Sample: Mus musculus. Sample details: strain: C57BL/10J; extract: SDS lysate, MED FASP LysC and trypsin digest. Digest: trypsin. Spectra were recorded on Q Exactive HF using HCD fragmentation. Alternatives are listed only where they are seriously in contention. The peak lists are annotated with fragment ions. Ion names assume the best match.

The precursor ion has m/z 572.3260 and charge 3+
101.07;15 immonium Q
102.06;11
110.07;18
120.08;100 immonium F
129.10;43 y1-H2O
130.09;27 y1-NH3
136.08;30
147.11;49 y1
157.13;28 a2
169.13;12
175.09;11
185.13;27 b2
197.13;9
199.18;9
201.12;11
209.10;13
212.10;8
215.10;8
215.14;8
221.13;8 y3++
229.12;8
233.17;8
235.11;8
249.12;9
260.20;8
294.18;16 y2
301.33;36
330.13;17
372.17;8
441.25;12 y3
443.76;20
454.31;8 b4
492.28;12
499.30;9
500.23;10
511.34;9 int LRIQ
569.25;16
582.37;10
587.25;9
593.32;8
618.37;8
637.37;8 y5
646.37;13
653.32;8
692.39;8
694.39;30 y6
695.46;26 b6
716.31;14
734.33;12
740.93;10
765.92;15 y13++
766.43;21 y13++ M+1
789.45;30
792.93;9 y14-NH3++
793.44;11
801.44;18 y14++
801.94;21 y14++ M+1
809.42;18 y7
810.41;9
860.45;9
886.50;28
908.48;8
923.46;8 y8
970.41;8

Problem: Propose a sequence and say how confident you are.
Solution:
- IALRIQPNDGPVFFK [almost certain]

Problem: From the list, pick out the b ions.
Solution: b2, b4 and b6.